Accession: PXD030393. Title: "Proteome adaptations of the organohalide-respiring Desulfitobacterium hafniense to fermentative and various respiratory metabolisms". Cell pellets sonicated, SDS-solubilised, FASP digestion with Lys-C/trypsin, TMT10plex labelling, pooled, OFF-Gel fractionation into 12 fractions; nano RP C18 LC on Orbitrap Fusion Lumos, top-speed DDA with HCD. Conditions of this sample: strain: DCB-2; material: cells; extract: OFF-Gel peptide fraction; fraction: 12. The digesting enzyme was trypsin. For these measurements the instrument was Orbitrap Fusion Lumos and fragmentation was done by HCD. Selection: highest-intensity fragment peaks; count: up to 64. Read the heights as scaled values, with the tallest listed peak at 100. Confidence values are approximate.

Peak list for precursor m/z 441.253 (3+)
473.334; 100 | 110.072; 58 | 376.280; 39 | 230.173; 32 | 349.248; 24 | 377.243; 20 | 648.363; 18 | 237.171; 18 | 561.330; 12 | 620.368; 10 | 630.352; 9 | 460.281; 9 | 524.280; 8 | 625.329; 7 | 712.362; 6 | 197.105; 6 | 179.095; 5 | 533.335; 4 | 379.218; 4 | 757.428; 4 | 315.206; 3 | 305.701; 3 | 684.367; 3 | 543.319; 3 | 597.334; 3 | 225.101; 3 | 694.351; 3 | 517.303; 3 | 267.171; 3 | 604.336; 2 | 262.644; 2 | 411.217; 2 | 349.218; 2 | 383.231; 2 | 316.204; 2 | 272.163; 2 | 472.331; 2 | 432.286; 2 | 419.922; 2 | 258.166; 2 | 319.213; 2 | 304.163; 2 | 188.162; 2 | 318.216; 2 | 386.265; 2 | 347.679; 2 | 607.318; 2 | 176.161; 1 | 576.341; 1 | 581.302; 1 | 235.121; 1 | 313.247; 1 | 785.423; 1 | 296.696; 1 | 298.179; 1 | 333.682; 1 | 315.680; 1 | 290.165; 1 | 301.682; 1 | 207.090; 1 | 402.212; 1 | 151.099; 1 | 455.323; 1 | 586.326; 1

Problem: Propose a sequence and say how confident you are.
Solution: (tmt)-FM(ox)TSHPK(tmt)
How sure: 99%

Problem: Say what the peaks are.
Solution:
110.072  Imm-H
197.105  SH-CO internal
207.090  SH-H2O internal
225.101  SH internal
230.173  whole tag
235.121  HP internal
237.171  y2 2+
305.701  y3 2+
349.218  y4 2+
349.248  a1
376.280  y1
377.243  b1
419.922  precursor-CH4SO 3+
455.323  y2-H2O
460.281  b2-CH4SO
473.334  y2
524.280  b2
561.330  b3-CH4SO
597.334  a3
607.318  b3-H2O
625.329  b3
648.363  b4-CH4SO
684.367  a4
694.351  b4-H2O
712.362  b4
785.423  b5-CH4SO

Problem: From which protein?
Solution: tRNA-2-methylthio-N(6)-dimethylallyladenosine synthase (miaB, Q24X58), residues 239 to 245.